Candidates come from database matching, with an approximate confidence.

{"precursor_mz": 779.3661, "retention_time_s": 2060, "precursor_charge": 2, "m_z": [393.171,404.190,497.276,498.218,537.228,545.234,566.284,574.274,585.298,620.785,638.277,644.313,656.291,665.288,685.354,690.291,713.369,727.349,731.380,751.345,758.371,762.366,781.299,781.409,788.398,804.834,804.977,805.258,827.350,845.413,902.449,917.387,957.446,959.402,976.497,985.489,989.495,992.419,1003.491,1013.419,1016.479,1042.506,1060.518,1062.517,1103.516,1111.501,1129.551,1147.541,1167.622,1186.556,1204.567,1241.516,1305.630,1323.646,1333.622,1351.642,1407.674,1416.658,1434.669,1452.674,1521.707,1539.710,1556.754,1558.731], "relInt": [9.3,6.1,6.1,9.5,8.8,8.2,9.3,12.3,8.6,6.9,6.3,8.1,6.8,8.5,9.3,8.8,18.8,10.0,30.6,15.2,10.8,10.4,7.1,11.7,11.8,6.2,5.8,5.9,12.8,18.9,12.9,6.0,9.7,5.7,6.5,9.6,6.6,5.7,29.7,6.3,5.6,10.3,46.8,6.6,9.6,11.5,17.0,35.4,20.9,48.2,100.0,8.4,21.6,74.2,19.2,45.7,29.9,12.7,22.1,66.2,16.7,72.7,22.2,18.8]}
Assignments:
y5: 498.218
y7 +TG: 656.291
y10 +GGG: 827.350
b4: 497.276
b6 +SF: 731.380
b7 +G: 788.398
b8 +G: 845.413
b9 +G: 902.449
b10 +T: 1003.491
b11 +G: 1060.518
b12 +S: 1147.541
b12^2: 574.274
b13 +G: 1204.567
b14 +F: 1351.642
b15 +T: 1452.674
y4-H2O: 393.171
y6-H2O: 537.228
y7-H2O: 638.277
b6-H2O: 713.369
b10-H2O: 985.489
b11-H2O: 1042.506
b12-H2O: 1129.551
b13-H2O: 1186.556
b14-H2O: 1333.622
b15-H2O: 1434.669
a14: 1323.646
Likeliest peptide: LVFHSFGGGTGSGFTS
Reliability: high, 99%
Modifications: none; Intensity explained: 60%; Bonds covered: 11 of 15; Observed mass: 1556.718 Da; Residues whose order the peaks leave open: L1-H4, S5-F6

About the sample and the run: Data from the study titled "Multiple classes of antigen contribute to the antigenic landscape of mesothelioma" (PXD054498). Source species: Homo sapiens. No digest: the peptides were measured without adding a protease. These spectra were measured on Bruker Daltonics timsTOF series.